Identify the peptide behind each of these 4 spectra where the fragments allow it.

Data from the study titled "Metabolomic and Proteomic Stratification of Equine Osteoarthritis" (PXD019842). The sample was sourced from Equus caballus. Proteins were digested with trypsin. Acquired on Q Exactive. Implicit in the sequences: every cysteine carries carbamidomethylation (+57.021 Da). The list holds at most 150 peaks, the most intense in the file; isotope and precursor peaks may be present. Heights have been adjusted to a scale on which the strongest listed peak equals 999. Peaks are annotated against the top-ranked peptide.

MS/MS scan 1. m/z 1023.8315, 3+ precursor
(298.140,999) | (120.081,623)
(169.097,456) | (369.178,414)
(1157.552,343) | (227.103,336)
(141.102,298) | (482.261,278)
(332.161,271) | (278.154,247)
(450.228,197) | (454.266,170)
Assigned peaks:
b3	298.14
imm. F	120.08
b2	169.10
b4	369.18
internal PE	227.10
a2	141.10
b5	482.26
internal PSF	332.16
y2	278.15
a5	454.27
Assignment: APEALFQPSFLGMESSGIHETTFNSIMK
Confidence: 0.60

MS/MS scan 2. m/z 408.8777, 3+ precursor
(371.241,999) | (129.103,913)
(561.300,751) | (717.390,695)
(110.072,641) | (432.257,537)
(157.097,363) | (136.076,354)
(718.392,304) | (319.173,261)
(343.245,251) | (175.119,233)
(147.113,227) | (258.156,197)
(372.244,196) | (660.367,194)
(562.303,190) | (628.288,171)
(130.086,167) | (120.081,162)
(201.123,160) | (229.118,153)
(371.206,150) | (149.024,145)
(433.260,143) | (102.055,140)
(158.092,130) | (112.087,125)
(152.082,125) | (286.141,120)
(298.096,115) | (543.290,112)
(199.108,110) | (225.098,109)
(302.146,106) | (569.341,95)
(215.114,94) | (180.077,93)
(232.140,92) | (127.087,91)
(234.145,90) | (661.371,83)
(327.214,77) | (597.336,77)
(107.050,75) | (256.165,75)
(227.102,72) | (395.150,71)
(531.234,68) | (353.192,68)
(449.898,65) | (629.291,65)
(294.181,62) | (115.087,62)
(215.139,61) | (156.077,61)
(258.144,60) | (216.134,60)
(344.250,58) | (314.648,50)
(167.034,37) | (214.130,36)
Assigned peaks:
b3	371.24
y1-H2O	129.10
imm. H	110.07
a3	343.25
y1	147.11
b2	258.16
b3 isotope	372.24
y5	628.29
y1-NH3	130.09
y3	371.21
imm. E	102.06
imm. R-NH3	112.09
a5	569.34
y2	234.15
b5	597.34
internal PCH	395.15
y4	531.23
y3-H2O	353.19
y5 isotope	629.29
y2-H2O	216.13
a3 isotope	344.25
y5++	314.65
Assignment: RTLPEPCHSK
Confidence: 0.99
PTMs: only the fixed ones
Bond coverage: 7 of 9
Probable second peptide in the scan: VGVELSGR [z=2] - b2 157.10, y1 175.12, y2 232.14, b3 256.17, y3 319.17, y4 432.26, y5 561.30, y6 660.37, y7 717.39

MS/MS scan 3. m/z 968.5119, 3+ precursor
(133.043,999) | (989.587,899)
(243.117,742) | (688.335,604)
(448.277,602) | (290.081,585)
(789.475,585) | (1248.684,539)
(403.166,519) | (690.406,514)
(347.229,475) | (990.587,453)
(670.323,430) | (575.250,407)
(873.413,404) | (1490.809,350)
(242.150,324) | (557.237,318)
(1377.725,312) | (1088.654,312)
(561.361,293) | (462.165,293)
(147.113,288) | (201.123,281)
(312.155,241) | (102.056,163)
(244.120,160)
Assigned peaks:
imm. C(cam)	133.04
y9	989.59
b6	688.34
y4	448.28
internal CE	290.08
y7	789.48
y11	1248.68
internal CEL	403.17
y6	690.41
y3	347.23
y9 isotope	990.59
b6-H2O	670.32
b5	575.25
b8	873.41
y13	1490.81
internal QL	242.15
b5-H2O	557.24
y12	1377.73
y10	1088.65
y5	561.36
b4	462.17
y1	147.11
internal SL	201.12
imm. E	102.06
Assignment: TACELLGQLQAEVLECVSLVELTSLK
Confidence: 0.99
PTMs: only the fixed ones
Bond coverage: 15 of 25

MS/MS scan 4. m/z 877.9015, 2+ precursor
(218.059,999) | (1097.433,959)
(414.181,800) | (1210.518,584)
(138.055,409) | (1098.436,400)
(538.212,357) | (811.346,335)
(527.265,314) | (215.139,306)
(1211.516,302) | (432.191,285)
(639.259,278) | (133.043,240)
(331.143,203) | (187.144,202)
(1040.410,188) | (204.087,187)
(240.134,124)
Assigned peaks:
b2	218.06
y11	1097.43
b4-H2O	414.18
y12	1210.52
y11 isotope	1098.44
y4	538.21
y7	811.35
b5-H2O	527.27
internal IT	215.14
y12 isotope	1211.52
b4	432.19
y5	639.26
imm. C(cam)	133.04
b3	331.14
internal IT-CO	187.14
y10	1040.41
Assignment: GCITIIGGGDTATCCAK
Confidence: 0.99
PTMs: only the fixed ones
Bond coverage: 9 of 16